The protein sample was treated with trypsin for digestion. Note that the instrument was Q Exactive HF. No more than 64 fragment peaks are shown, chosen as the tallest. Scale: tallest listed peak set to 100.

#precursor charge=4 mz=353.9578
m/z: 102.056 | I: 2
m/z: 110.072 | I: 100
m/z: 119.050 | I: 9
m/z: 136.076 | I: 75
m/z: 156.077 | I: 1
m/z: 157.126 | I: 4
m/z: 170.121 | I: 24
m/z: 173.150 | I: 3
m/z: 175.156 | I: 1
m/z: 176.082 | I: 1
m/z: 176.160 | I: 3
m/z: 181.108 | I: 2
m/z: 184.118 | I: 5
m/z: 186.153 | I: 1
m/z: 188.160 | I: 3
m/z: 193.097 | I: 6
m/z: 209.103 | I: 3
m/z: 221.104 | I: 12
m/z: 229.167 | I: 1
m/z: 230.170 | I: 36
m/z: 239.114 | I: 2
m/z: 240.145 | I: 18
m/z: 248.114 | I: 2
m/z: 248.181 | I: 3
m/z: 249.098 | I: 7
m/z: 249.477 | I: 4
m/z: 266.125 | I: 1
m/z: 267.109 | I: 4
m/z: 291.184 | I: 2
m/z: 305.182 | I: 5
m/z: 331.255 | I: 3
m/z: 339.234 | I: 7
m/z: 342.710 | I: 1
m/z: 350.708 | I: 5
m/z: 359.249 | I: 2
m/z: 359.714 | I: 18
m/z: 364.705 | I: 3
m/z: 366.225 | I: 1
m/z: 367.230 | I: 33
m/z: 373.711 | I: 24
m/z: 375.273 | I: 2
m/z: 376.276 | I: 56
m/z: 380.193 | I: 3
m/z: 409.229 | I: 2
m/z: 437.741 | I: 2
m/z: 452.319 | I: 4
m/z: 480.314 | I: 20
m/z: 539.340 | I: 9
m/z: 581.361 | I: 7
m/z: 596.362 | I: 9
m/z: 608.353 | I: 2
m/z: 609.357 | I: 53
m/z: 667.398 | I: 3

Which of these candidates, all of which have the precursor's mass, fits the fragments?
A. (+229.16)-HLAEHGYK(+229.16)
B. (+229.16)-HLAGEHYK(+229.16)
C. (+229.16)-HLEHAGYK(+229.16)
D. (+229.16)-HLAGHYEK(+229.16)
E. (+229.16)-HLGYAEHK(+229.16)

Option: C; peptide: (+229.16)-HLEHAGYK(+229.16).

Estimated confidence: firm
Assigned peaks: 102.056 = immonium E; 110.072 = immonium H; 136.076 = immonium Y; 181.108 = int(HA-CO); 184.118 = b1++; 209.103 = int(HA); 230.170 = cleaved tag; 239.114 = int(EH-CO); 249.098 = int(EH-H2O); 249.477 = b4+++; 266.125 = int(HAG); 267.109 = int(EH); 305.182 = b3++; 339.234 = a1; 359.249 = y1-NH3; 364.705 = b4-H2O++; 367.230 = b1; 373.711 = b4++; 376.276 = y1; 380.193 = int(LEH); 409.229 = b5++; 437.741 = b6++; 452.319 = a2; 480.314 = b2; 539.340 = y2; 581.361 = a3; 596.362 = y3; 609.357 = b3; 667.398 = y4